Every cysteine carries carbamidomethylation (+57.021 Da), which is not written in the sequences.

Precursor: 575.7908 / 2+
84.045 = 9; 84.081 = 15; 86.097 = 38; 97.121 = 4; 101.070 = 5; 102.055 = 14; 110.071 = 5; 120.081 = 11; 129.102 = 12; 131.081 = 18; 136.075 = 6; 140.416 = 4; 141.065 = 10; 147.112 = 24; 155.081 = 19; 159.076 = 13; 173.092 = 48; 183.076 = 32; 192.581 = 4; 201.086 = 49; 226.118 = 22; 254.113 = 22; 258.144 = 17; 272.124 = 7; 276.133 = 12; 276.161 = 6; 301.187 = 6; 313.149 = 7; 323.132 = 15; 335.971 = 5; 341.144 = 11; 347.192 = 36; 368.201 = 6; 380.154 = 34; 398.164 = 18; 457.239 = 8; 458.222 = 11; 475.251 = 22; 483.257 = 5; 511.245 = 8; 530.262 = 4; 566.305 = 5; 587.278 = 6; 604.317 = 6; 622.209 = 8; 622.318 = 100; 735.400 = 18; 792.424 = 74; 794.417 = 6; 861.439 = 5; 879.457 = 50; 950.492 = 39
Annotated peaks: [(622.318, "y5"), (792.424, "y7"), (879.457, "y8"), (201.086, "b2"), (173.092, "a2"), (950.492, "y9"), (86.097, "immonium L/I"), (347.192, "y3"), (183.076, "b2-H2O"), (147.112, "y1"), (475.251, "y4"), (254.113, "b3-H2O"), (735.400, "y6"), (131.081, "internal AS-CO"), (398.164, "b5-H2O"), (258.144, "y2-H2O"), (84.081, "immonium K-NH3"), (102.055, "a1"), (159.076, "internal AS"), (129.102, "y1-H2O"), (276.133, "internal FQ"), (458.222, "y4-NH3"), (341.144, "b4-H2O"), (120.081, "immonium F"), (141.065, "internal AS-H2O"), (84.045, "immonium E-H2O"), (511.245, "b6-H2O"), (457.239, "y4-H2O"), (272.124, "b3"), (368.201, "y6(2+)"), (861.439, "y8-H2O"), (101.070, "immonium Q")]
Peptide candidates:
#1 EAASGIFQAEK | 0.99
Chemical formula: C50H79N13O18
Precursor mass error: +0.4 ppm
Intensity explained: 81%
Bonds covered: 8 of 10
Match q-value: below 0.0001
Protein match: FAD dependent acyl-CoA dehydrogenase (BATR1942_14330, A0ABN3ZFG1)
Position in protein: 581-591
Taxon: Bacillus atrophaeus
Precursor neutral mass: 1149.567 Da
Order taken from the database: E1-A2, A9-E10

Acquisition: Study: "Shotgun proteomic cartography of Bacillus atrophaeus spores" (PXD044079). Sampled organism(s): Bacillus atrophaeus ATCC 9372. Sample details: strain: ATCC 9372; material: spores; extract: SDS-PAGE single band, trypsin digest. The protein sample was treated with trypsin for digestion. The measurements were made on Q Exactive HF.